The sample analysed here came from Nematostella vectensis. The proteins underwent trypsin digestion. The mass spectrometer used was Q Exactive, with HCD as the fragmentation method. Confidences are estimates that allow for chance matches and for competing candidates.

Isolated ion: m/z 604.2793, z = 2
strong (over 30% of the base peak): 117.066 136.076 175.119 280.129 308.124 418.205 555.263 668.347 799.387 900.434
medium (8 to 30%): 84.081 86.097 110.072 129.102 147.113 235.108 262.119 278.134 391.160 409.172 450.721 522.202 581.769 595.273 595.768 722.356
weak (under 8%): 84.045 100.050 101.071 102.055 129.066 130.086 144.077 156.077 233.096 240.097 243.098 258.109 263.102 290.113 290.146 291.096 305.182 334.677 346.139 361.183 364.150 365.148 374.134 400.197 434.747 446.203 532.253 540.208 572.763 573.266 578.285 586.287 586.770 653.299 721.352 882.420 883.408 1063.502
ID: (+57.02)-SYTMLHGADR, 80%
Measured neutral mass: 1206.544 Da
Interpreted peaks: a2 280.129 | y8 900.434 | y5 555.263 | y4 418.205 | y1 175.119 | a1 117.066 | y6 668.347 | immonium Y 136.076 | b2 308.124 | y7 799.387 | b3-H2O 391.160 | b3 409.172 | b4-H2O 522.202 | y8++ 450.721 | immonium H 110.072 | precursor-H2O++ 595.273 | immonium L/I 86.097 | precursor-NH3++ 595.768 | y5++ 278.134 | y9++ 532.253 | y7++ 400.197 | y9 1063.502 | b2-H2O 290.113 | b4 540.208 | internal-GA 129.066 | internal-TM 233.096 | y6++ 334.677 | y3 361.183 | b5 653.299 | y2 290.146 | internal-GA-CO 101.071 | y8-H2O 882.420 | y8-NH3 883.408